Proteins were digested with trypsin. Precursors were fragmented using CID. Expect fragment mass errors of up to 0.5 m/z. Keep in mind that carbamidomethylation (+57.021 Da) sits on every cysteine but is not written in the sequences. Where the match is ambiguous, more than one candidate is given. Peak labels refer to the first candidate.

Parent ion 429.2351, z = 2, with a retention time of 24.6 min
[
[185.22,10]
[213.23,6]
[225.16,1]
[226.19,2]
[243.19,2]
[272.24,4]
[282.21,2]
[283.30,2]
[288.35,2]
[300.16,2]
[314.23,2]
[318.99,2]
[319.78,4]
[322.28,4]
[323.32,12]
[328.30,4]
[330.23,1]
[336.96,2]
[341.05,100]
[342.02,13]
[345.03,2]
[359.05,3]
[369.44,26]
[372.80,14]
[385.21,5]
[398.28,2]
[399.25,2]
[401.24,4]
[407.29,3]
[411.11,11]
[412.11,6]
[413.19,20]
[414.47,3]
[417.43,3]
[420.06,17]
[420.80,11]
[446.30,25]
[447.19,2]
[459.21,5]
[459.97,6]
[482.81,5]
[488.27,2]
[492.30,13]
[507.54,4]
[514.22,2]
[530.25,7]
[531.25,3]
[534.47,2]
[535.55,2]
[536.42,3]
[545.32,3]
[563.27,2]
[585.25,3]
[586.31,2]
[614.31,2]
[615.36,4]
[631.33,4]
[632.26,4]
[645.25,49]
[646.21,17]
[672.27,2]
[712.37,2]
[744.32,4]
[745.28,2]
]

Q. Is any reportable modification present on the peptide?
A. No, none to report.

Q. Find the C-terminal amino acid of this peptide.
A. Arginine, i.e. R.

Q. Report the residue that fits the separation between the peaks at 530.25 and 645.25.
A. The distance between the peaks is 115.00, which fits the residue mass of aspartate (D), 115.03.

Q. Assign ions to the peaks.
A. 322.28 (y2), 459.21 (y3), 530.25 (y4), 645.25 (y5), 323.32 (y5^2), 744.32 (y6), 372.80 (y6^2), 213.23 (b2), 328.30 (b3), 185.22 (a2), 300.16 (a3), 420.06 (precursor-H2O^2), 531.25 (y4 isotope), 646.21 (y5 isotope), 745.28 (y6 isotope)

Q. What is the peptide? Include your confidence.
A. IVDAHFR, probability 0.99

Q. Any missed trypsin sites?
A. Missed sites: 0.

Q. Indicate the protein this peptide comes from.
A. Dihydrolipoyl dehydrogenase (CHLRE_18g749847v5, A8J1T4), residues 331 to 337.